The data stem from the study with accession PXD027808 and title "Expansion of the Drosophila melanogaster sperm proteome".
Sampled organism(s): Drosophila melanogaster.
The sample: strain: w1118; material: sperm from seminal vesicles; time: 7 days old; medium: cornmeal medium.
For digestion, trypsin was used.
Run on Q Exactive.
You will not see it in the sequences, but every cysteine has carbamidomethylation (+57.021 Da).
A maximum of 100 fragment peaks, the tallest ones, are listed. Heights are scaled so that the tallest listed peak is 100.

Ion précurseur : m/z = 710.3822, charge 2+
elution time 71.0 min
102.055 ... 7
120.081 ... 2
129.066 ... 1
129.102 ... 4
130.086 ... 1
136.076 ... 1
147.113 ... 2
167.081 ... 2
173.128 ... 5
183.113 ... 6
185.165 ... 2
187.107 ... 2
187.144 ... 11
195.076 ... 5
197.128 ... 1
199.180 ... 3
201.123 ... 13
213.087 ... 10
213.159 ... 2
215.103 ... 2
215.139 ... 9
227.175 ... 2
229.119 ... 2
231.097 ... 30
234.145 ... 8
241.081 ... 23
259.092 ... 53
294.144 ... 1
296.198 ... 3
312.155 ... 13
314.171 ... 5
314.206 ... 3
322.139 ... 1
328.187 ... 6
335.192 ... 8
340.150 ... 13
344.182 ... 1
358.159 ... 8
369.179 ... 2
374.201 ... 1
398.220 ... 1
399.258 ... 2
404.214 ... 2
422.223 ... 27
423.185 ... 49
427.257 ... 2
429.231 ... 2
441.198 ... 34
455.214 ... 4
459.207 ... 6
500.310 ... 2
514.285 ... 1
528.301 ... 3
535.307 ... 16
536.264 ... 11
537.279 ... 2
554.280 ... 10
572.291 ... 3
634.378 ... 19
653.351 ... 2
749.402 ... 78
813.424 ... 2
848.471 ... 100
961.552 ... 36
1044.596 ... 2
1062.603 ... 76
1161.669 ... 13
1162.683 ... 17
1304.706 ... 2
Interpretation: EEVTLVDVISTSK
Confidence in the match: 99%
Chemical formula: C61H106N14O24
Calculated mass: 1418.7504 Da
Precursor mass error: -0.4 ppm
Explained intensity: 82%
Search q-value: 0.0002
Protein match: Dynein axonemal heavy chain 7 (Dhc36C, A0A6H2EJG3)
Protein's organism: Drosophila melanogaster
Precursor neutral mass: 1418.750 Da
Residues the ladder does not order: none
Labelled peaks:
- 848.471: y8
- 749.402: y7
- 1062.603: y10
- 259.092: b2
- 961.552: y9
- 441.198: b4-18
- 231.097: a2
- 422.223: y4
- 241.081: b2-18
- 634.378: y6
- 535.307: y5
- 1161.669: y11
- 201.123: int. VT
- 340.150: b3-18
- 187.144: int. TL-28
- 554.280: b5-18
- 215.139: int. TL
- 234.145: y2
- 358.159: b3
- 335.192: y3
- 102.055: a1
- 328.187: int. LVD
- 183.113: int. VT-18
- 459.207: b4
- 314.171: int. VDV
- 173.128: int. VT-28
- 129.102: y1-18
- 296.198: int. VTL-18
- 314.206: int. VTL
- 572.291: b5
- 427.257: int. LVDV
- 653.351: b6-18
- 429.231: int. TLVD
- 147.113: y1
- 215.103: int. VD
- 213.159: int. LV
- 1044.596: y10-18
- 185.165: int. LV-28
- 187.107: int. VD-28
- 404.214: y4-18
- 229.119: int. EV
- 197.128: int. TL-18
- 130.086: y1-17